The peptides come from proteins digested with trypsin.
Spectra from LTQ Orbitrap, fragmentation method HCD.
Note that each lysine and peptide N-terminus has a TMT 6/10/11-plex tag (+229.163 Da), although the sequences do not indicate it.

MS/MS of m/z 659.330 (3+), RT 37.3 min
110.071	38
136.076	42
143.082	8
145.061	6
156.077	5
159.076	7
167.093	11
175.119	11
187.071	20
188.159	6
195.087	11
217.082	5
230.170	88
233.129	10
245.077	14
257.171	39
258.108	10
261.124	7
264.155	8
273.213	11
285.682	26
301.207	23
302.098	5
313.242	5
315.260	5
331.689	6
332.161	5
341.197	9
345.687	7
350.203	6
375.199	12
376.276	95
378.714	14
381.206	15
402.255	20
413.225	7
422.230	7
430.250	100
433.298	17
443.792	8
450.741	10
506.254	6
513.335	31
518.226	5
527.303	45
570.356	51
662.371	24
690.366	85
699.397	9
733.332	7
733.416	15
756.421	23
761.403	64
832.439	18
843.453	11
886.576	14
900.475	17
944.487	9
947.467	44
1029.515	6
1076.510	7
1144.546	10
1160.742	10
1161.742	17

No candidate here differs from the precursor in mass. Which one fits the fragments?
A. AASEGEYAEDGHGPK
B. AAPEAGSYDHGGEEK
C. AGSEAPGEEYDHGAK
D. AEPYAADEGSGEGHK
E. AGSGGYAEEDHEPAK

D
Counting the matched b and y ions gives 2 for A, 2 for B, 4 for C, 23 for D and 2 for E.

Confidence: 0.99
Fragment ions:
430.250  b2
376.276  y1
230.170  tag ion
690.366  b4
761.403  b5
570.356  y3
527.303  b3
947.467  b7
136.076  Imm-Y
257.171  y2++
110.071  Imm-H
513.335  y2
285.682  y3++
662.371  a4
756.421  y5
301.207  b1
187.071  int AD
402.255  a2
832.439  b6
900.475  y7
245.077  int DE
378.714  y5++
843.453  y6
167.093  int GH-CO
195.087  int GH
273.213  a1
450.741  y7++
258.108  int AAD
1144.546  y9
233.129  int PY-CO
341.197  y4-H2O++
699.397  y4
143.082  int AA
422.230  y6++
413.225  y6-H2O++
1076.510  b8
159.076  int AD-CO
261.124  int PY
1029.515  y8
350.203  y4++
145.061  int GS
506.254  y8-H2O++
518.226  int PYAAD
332.161  int PYA
217.082  int DE-CO
302.098  int DEG